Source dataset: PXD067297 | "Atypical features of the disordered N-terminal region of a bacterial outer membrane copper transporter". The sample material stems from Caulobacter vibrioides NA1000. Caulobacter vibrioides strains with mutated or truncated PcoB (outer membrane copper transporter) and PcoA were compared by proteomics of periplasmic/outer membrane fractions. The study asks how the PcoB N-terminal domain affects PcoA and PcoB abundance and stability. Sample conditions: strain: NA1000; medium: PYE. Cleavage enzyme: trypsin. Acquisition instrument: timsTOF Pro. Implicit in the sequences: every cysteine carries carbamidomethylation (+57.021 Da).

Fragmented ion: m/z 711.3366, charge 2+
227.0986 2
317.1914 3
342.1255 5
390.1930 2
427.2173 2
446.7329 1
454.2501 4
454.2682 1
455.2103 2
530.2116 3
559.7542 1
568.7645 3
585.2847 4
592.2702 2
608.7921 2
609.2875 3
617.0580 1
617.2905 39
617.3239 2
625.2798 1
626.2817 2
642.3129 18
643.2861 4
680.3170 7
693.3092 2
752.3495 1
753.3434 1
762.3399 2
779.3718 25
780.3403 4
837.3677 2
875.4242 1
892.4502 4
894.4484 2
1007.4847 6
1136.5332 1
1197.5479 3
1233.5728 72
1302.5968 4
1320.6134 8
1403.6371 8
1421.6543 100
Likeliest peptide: TSPEDIHGMHAAR, probability 99%
Modified residues: none
Molecular formula: C58H92N20O20S
Precursor error: +4.9 ppm
Intensity explained: 90%
Cleavages seen: 10 of 12
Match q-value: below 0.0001
Organism: Caulobacter vibrioides
Identified fragments: 317.1914 y3; 454.2501 y4; 585.2847 y5; 642.3129 y6; 779.3718 y7; 390.1930 y7(2+); 892.4502 y8; 446.7329 y8(2+); 1007.4847 y9; 1136.5332 y10; 568.7645 y10(2+); 1233.5728 y11; 617.2905 y11(2+); 1320.6134 y12; 530.2116 b5; 643.2861 b6; 780.3403 b7; 837.3677 b8; 875.4242 y8-NH3; 559.7542 y10-H2O(2+); 608.7921 y11-NH3(2+); 1302.5968 y12-H2O; 625.2798 b6-H2O; 762.3399 b7-H2O; 752.3495 a7; 1421.6543 p; 342.1255 int(PED); 455.2103 int(PEDI); 592.2702 int(PEDIH)